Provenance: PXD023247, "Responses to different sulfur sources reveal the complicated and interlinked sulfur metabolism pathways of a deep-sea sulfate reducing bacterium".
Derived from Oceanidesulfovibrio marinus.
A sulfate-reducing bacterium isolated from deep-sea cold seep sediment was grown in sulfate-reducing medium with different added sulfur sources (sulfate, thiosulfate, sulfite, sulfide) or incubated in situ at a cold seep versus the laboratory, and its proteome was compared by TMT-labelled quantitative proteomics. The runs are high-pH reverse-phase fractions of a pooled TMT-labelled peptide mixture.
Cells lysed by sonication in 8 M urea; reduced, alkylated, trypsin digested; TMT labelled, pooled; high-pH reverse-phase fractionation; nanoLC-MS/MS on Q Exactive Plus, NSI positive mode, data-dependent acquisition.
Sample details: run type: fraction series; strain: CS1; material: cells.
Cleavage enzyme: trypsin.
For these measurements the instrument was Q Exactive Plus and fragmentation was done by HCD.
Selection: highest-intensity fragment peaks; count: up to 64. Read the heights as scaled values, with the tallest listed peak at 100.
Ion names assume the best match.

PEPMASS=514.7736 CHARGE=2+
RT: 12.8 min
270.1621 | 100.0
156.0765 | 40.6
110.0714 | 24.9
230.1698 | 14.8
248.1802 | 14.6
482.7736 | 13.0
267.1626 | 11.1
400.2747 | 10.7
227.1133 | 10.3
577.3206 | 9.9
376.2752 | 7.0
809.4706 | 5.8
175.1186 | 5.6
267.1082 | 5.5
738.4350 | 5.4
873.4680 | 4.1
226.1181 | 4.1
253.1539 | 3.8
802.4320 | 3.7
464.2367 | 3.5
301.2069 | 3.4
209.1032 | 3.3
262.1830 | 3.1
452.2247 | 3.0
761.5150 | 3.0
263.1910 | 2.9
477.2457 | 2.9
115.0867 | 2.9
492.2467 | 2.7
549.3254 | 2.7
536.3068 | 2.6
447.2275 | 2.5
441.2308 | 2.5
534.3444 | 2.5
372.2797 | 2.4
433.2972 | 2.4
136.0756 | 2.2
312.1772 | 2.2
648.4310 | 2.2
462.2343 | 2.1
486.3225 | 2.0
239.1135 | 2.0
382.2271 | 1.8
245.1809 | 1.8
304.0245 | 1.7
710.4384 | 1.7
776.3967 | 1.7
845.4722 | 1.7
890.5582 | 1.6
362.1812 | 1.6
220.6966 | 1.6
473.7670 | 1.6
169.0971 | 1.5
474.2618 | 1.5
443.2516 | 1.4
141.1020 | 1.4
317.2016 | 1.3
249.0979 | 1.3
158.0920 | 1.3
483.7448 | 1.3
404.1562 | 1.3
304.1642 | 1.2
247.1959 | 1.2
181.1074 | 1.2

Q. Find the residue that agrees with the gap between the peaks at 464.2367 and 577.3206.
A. The spacing comes out at 113.0839. That corresponds to leucine or isoleucine (L/I), residue mass 113.0841.

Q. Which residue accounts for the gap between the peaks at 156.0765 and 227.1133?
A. It works out to 71.0368, which fits alanine (A) (residue mass 71.0371).

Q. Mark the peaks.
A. 156.08 [y1], 227.11 [y2], 452.22 [y4], 317.20 [b1], 464.24 [b2], 577.32 [b3], 802.43 [b5], 873.47 [b6], 209.10 [y2-H2O], 738.44 [b5-CH4SO], 809.47 [b6-CH4SO], 549.33 [a3], 845.47 [a6], 482.77 [precursor-CH4SO(2+)], 110.07 [imm. H], 230.17 [tag ion]

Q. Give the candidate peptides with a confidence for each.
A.
1) [TMT6plex]-SM[Oxidation]LPQAH: confident, 98%